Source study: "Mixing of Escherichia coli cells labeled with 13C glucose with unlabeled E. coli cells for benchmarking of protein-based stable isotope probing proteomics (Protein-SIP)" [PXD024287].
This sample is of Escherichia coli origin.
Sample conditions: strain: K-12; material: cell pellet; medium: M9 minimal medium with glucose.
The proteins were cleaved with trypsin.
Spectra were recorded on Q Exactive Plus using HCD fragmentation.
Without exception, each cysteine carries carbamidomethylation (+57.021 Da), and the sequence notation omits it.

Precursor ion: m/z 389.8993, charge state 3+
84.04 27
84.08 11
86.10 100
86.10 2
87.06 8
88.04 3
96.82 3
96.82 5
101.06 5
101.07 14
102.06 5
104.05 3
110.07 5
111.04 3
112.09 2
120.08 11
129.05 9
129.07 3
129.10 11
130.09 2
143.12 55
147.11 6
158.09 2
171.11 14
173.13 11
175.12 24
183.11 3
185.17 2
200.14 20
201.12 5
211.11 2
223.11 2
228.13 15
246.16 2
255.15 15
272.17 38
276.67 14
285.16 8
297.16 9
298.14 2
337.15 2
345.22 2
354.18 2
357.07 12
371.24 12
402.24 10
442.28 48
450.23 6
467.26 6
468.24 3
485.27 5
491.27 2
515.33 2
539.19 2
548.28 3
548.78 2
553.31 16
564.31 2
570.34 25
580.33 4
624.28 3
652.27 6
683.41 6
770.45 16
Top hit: GLNLSIQAVPR
ID confidence: 99%
Alternative assignments: none close
PTMs: none
Monoisotopic mass: 1166.6772 Da
Precursor error: -0.9 ppm
Backbone bonds with an ion: 9 of 10
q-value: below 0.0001
Source protein: TraK lipoprotein (traK, P41066)
Protein's organism: Escherichia coli
Precursor neutral mass: 1166.676 Da
Order not shown by the fragments: G1-L2
Fragment assignments:
  84.04 Q-NH3 immonium
  86.10 L/I immonium
  87.06 N immonium
  101.07 Q immonium
  112.09 R-NH3 immonium
  143.12 a2
  158.09 y1-NH3
  171.11 b2
  173.13 int. LS-CO
  175.12 y1
  183.11 int. LS-H2O
  200.14 int. LN-CO
  201.12 int. LS
  228.13 int. LN
  255.15 y2-NH3
  272.17 y2
  285.16 b3
  371.24 y3
  442.28 y4
  467.26 b5-H2O
  468.24 b5-NH3
  485.27 b5
  553.31 y5-NH3
  570.34 y5
  683.41 y6
  770.45 y7